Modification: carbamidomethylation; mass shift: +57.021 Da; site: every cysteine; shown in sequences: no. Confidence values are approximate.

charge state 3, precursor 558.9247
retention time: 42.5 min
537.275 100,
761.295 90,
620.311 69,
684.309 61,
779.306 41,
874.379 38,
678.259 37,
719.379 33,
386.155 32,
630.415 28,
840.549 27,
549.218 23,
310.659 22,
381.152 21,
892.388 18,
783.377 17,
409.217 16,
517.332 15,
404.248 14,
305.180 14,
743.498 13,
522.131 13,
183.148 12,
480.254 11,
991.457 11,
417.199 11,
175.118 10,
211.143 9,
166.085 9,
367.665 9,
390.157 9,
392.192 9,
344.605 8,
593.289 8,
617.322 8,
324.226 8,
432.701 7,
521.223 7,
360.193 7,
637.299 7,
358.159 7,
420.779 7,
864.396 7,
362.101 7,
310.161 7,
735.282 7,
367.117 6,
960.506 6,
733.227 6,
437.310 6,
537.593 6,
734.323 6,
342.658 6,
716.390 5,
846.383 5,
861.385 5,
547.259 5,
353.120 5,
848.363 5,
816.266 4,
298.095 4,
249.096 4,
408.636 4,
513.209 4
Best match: [Gln->pyro-Glu]-QHHYETIVM[Oxidation]GASFR
Estimated confidence: almost certain
Modified residues: cyclisation to pyroglutamate on the N-terminus and oxidation on M9; Calculated monoisotopic mass: 1673.7620 Da; Precursor error: -5.8 ppm; Share of listed intensity explained: 69%; Bond coverage: 11 of 13; Precursor neutral mass: 1673.752 Da; Order taken from the database: Q1-H2, S12-F13
Fragment matches:
y1	175.118
b2	249.096
y6-CH4SO(2+)	310.659
y6(2+)	342.658
a3	358.159
y7-CH4SO(2+)	360.193
b6-H2O(2+)	381.152
b3	386.155
b6(2+)	390.157
y7(2+)	392.192
y3	409.217
y4	480.254
a4	521.223
y5	537.275
precursor-CH4SO(3+)	537.593
b4	549.218
y6-CH4SO	620.311
b5	678.259
y6	684.309
y7-CH4SO	719.379
b6-H2O	761.295
b6	779.306
y7	783.377
a7	864.396
b7-H2O	874.379
b7	892.388
b8	991.457

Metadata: The digest was prepared with trypsin. How were the spectra acquired? On Orbitrap Fusion Lumos, using HCD.